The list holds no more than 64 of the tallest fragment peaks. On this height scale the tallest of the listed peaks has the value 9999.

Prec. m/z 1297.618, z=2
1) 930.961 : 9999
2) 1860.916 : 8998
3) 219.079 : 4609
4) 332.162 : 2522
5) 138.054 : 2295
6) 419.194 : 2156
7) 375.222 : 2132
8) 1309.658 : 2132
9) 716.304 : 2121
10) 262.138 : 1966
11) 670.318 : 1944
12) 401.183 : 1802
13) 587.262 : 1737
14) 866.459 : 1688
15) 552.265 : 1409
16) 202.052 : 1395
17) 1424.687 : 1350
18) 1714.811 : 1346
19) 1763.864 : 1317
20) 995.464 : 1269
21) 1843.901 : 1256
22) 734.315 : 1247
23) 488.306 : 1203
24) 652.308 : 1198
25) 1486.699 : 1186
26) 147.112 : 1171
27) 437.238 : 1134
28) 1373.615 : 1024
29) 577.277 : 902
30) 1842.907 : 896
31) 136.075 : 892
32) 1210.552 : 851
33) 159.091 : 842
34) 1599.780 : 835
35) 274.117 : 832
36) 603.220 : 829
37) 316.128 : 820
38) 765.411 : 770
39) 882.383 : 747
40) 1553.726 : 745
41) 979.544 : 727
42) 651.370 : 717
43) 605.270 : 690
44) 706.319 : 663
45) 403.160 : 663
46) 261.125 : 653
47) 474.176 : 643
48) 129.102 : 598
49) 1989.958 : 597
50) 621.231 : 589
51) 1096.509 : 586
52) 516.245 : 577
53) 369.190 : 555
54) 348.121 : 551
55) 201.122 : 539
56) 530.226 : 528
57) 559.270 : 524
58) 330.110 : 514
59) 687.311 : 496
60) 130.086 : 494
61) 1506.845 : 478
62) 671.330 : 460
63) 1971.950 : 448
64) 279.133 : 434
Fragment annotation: 147.112 y1 | 262.138 y2 | 375.222 y3 | 488.306 y4 | 651.370 y5 | 765.411 y6 | 866.459 y7 | 979.544 y8 | 1309.658 y12 | 1424.687 y13 | 1553.726 y14 | 1763.864 y16 | 1860.916 y17 | 930.961 y17²⁺ | 1989.958 y18 | 219.079 b2 | 332.162 b3 | 419.194 b4 | 605.270 b5 | 734.315 b6 | 129.102 y1-H2O | 130.086 y1-NH3 | 1842.907 y17-H2O | 1843.901 y17-NH3 | 1971.950 y18-H2O | 401.183 b4-H2O | 587.262 b5-H2O | 670.318 b6-CH4SO | 716.304 b6-H2O | 577.277 a5 | 706.319 a6 | 201.122 int. LS | 261.125 int. M(ox)L | 274.117 int. SW | 316.128 int. WE | 403.160 int. SWE | 437.238 int. EPPL | 516.245 int. LSWE | 552.265 int. PPLED | 136.075 immonium Y | 159.091 immonium W
Proposed sequence: AM(ox)LSWEPPLEDGGSEITNYIIDK
Match probability: 0.99
Chemical formula: C115H176N26O40S
Matched intensity: 78%
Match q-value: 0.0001
Protein match: Titin (Ttn, A2ASS6)
Location: 21194-21216
Taxon: Mus musculus
Neutral mass: 2593.221 Da
Order not shown by the fragments: A1-M2, P8-L9, G12-E15

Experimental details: Organism of origin: Mus musculus. The proteins had been digested by trypsin. MS2 spectra: HCD, acquired on Q Exactive HF.